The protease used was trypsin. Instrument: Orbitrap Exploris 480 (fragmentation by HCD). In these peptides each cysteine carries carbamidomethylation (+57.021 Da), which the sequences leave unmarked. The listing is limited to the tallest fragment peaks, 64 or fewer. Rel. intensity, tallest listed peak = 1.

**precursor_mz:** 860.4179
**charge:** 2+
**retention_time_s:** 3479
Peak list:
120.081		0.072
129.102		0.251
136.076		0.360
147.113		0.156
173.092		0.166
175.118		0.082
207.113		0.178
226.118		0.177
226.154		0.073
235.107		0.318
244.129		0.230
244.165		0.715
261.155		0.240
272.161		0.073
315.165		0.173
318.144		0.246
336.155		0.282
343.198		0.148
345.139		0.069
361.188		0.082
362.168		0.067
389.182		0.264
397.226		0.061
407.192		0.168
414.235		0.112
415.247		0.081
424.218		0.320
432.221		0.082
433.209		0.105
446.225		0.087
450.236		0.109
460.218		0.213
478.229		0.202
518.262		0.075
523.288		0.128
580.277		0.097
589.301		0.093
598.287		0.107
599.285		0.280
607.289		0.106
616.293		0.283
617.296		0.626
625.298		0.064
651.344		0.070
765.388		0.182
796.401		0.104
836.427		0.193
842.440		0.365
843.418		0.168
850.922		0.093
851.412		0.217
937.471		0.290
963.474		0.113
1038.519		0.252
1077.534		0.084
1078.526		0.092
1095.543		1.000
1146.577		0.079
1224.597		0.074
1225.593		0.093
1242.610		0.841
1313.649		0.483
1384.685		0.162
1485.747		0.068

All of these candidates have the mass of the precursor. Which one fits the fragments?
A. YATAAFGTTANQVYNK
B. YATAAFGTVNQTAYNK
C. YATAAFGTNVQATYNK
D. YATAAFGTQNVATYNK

Answer: A
Matched b and y fragment ions: 18 for A, 16 for B, 15 for C and 15 for D.

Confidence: 99%
Peak identities: y(1) at 147.113, y(2) at 261.155, y(3) at 424.218, y(4) at 523.288, y(5) at 651.344, y(6) at 765.388, y(7) at 836.427, y(8) at 937.471, y(9) at 1038.519, y(10) at 1095.543, y(11) at 1242.610, y(12) at 1313.649, y(13) at 1384.685, b(2) at 235.107, b(3) at 336.155, b(4) at 407.192, b(5) at 478.229, b(6) at 625.298, y(1)-H2O at 129.102, y(2)-NH3 at 244.129, y(10)-H2O at 1077.534, y(11)-H2O at 1224.597, y(11)-NH3 at 1225.593, b(3)-H2O at 318.144, b(4)-H2O at 389.182, b(5)-H2O at 460.218, b(6)-H2O at 607.289, a(2) at 207.113, a(5) at 450.236, prec-H2O^2 at 851.412, int. AT at 173.092, int. ATAA at 315.165, imm F at 120.081, imm Y at 136.076